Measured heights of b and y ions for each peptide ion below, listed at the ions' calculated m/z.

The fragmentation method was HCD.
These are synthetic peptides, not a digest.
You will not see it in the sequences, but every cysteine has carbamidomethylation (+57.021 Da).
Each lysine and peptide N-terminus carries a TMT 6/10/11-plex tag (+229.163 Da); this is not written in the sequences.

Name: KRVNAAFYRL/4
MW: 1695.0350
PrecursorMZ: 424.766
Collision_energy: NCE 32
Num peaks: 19
132.102 15 y1
248.515 15 b2^3
288.203 7 y2
294.218 4 b1^2
299.671 7 y4^2
319.552 21 b4^3
335.190 4 y5^2
343.231 12 b5^3
366.910 33 b6^3
372.268 3 b2^2
415.933 60 b7^3
421.802 9 b3^2
478.824 7 b4^2
549.861 49 b6^2
598.335 100 y4
623.395 54 b7^2
669.372 34 y5
740.409 13 y6
854.452 4 y7

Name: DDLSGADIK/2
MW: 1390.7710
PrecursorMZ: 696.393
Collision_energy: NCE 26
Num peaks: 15
345.197 15 b1
376.276 16 y1
460.224 45 b2
489.360 100 y2
573.308 17 b3
604.387 3 y3
660.340 11 b4
717.362 5 b5
732.445 9 y5
788.399 5 b6
819.477 16 y6
903.426 98 b7
932.561 42 y7
1016.510 12 b8
1047.588 16 y8

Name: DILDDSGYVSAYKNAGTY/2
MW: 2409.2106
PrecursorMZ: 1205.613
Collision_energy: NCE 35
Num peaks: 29
182.081 1 y1
345.197 100 b1
458.281 56 b2
571.365 32 b3
686.392 66 b4
801.419 66 b5
882.488 21 y6
888.451 11 b6
943.501 23 b13^2
945.473 16 b7
1000.522 27 b14^2
1036.041 14 b15^2
1045.552 16 y7
1064.552 12 b16^2
1108.536 24 b8
1115.076 8 b17^2
1116.589 10 y8
1203.621 22 y9
1207.604 15 b9
1294.636 7 b10
1302.689 8 y10
1365.674 6 b11
1465.752 2 y11
1522.774 4 y12
1528.737 4 b12
1609.806 10 y13
1724.833 5 y14
1839.860 3 y15
1952.944 1 y16

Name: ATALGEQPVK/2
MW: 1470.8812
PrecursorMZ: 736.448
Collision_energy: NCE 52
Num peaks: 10
301.207 100 b1
376.276 49 y1
402.255 95 b2
473.292 64 b3
475.344 8 y2
572.397 16 y3
586.376 19 b4
643.398 20 b5
772.440 9 b6
900.499 2 b7

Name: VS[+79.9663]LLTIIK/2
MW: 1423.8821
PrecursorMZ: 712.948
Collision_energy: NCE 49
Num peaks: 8
329.239 66 b1
376.276 100 y1
489.360 66 y2
496.237 3 b2
602.444 22 y3
703.492 24 y4
816.576 7 y5
929.660 2 y6